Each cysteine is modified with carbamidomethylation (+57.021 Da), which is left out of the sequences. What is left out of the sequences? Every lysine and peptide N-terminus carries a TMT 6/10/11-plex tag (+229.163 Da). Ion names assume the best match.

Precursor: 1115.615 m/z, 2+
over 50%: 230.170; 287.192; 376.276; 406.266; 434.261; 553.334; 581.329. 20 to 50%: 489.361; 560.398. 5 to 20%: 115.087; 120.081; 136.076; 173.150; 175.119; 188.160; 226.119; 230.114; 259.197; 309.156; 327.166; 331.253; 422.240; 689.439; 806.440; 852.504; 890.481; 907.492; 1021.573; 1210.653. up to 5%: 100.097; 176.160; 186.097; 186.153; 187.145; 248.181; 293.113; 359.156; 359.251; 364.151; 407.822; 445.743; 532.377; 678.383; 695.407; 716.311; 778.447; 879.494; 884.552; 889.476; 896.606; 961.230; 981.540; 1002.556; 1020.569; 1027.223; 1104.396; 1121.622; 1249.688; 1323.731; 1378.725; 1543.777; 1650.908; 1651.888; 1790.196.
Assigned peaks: 376.28 y(1) | 489.36 y(2) | 560.40 y(3) | 689.44 y(4) | 852.50 y(5) | 981.54 y(6) | 1210.65 y(8) | 1323.73 y(9) | 287.19 b(1) | 434.26 b(2) | 581.33 b(3) | 678.38 b(4) | 806.44 b(5) | 907.49 b(6) | 1020.57 b(7) | 1121.62 b(8) | 1249.69 b(9) | 1378.73 b(10) | 359.25 y(1)-NH3 | 890.48 y(13)-NH3²⁺ | 889.48 b(6)-H2O | 1002.56 b(7)-H2O | 259.20 a(1) | 406.27 a(2) | 553.33 a(3) | 778.45 a(5) | 879.49 a(6) | 226.12 PQ internal | 230.11 QT internal | 293.11 EY internal | 309.16 PQT-H2O internal | 327.17 PQT internal | 359.16 TQE internal | 364.15 YEA internal | 120.08 imm F | 136.08 imm Y | 230.17 cleaved tag
Likeliest peptide: GFFPQTITQEYEAIK 99%
Calculated monoisotopic mass: 2229.2087 Da
Explained intensity: 87%
Cleavages seen: 14 of 14
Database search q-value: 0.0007
Source protein: Nebulin (Neb, A0A571BF58)
Location: 464-478
Species: Mus musculus
Neutral mass: 2229.215 Da

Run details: The sample derives from Mus musculus. Muscle cryosections lysed in SDS, filter-aided digestion with trypsin, TMT10plex labelling, IPG-IEF pH 3.7-4.9 peptide fractionation; nanoLC C18 with DMSO/formic acid gradient, Q Exactive data-dependent top-5 HCD. Sample conditions: strain: C57BL/6 background; material: tibialis anterior muscle; health: mixed: healthy and Duchenne muscular dystrophy models; time: 16 weeks of age; multiplexed genotypes: wild type, mdx, mdx52 (3 mice each); fraction: IEF fraction 62. The sample was digested using trypsin. Instrument: Q Exactive, HCD.